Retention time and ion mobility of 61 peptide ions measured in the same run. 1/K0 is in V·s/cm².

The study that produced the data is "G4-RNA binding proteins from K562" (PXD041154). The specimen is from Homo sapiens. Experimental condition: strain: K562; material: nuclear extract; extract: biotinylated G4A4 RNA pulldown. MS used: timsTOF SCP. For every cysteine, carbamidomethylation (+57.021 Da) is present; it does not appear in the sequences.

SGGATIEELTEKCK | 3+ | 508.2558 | 18.8 min | 0.809
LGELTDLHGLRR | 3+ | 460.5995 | 19.7 min | 0.761
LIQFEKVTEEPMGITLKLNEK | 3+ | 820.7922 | 31.6 min | 1.056
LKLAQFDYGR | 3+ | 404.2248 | 23.2 min | 0.726
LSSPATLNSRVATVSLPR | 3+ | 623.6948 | 23.9 min | 0.839
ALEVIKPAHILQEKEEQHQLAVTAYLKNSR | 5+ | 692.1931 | 26.0 min | 0.959
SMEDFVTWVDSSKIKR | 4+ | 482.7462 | 32.8 min | 0.767
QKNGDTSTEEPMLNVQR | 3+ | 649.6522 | 17.0 min | 0.837
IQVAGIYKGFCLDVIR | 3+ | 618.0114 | 34.8 min | 0.829
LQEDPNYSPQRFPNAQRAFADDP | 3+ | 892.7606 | 24.7 min | 0.945
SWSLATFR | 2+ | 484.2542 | 31.2 min | 0.798
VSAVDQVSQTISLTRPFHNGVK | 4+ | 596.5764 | 28.6 min | 0.839
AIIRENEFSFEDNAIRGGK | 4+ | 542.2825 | 24.5 min | 0.804
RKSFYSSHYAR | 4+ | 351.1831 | 8.8 min | 0.689
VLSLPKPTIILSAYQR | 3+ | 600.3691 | 33.7 min | 0.893
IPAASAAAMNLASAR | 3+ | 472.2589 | 24.7 min | 0.788
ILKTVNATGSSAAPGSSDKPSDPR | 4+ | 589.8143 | 12.3 min | 0.916
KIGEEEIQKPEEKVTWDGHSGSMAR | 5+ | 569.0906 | 17.1 min | 0.904
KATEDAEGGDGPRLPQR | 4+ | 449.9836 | 11.9 min | 0.759
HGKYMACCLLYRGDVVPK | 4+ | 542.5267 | 20.4 min | 0.854
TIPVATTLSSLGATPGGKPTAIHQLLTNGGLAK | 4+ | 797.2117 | 34.7 min | 1.062
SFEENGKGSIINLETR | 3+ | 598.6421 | 23.0 min | 0.801
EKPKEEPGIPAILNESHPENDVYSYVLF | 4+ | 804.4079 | 39.1 min | 0.850
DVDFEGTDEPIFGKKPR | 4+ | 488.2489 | 24.2 min | 0.779
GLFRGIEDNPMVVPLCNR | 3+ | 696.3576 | 32.5 min | 0.823
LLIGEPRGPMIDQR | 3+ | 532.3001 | 23.6 min | 0.838
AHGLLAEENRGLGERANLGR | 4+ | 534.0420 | 16.9 min | 0.836
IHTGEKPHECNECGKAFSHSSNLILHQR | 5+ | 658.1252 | 13.9 min | 0.908
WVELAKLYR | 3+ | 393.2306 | 27.2 min | 0.769
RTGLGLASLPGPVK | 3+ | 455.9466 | 23.8 min | 0.698
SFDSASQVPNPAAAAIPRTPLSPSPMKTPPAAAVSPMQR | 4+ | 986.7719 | 29.4 min | 1.073
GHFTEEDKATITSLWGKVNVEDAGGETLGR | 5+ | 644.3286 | 31.0 min | 0.924
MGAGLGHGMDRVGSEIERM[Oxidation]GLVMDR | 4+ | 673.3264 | 29.2 min | 0.906
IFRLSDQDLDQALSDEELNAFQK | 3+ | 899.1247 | 38.1 min | 0.978
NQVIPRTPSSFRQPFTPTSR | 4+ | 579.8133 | 21.6 min | 0.887
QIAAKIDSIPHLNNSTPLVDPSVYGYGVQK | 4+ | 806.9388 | 30.7 min | 1.067
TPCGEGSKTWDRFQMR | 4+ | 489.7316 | 19.7 min | 0.799
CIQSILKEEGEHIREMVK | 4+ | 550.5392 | 30.8 min | 0.772
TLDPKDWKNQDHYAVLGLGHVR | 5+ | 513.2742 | 24.3 min | 0.818
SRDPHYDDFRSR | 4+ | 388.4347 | 10.4 min | 0.711
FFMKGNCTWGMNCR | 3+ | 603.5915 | 24.8 min | 0.801
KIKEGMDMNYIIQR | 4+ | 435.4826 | 21.2 min | 0.768
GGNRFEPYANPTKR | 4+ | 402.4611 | 13.5 min | 0.724
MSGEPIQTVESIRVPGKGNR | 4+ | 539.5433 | 22.8 min | 0.833
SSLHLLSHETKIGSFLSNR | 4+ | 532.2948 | 24.9 min | 0.830
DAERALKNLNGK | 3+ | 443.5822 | 13.5 min | 0.717
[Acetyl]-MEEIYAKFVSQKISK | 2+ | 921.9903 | 38.6 min | 1.178
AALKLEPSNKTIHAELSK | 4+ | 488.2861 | 17.1 min | 0.837
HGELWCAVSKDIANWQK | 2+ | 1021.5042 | 33.2 min | 1.215
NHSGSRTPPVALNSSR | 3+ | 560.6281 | 10.0 min | 0.805
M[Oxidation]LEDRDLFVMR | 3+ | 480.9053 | 26.4 min | 0.735
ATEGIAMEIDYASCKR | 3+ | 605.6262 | 24.2 min | 0.881
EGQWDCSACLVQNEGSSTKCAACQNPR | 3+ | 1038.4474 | 20.6 min | 0.998
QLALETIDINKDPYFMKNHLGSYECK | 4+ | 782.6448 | 30.1 min | 0.965
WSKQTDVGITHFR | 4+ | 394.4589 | 17.8 min | 0.749
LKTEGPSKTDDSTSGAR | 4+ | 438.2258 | 6.5 min | 0.768
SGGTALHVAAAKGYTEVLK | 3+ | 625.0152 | 20.0 min | 0.916
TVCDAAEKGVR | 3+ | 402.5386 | 9.9 min | 0.741
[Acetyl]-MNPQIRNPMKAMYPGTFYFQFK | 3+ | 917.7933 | 39.7 min | 1.010
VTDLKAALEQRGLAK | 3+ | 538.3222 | 21.6 min | 0.815
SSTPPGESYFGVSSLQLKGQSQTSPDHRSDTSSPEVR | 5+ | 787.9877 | 23.3 min | 0.987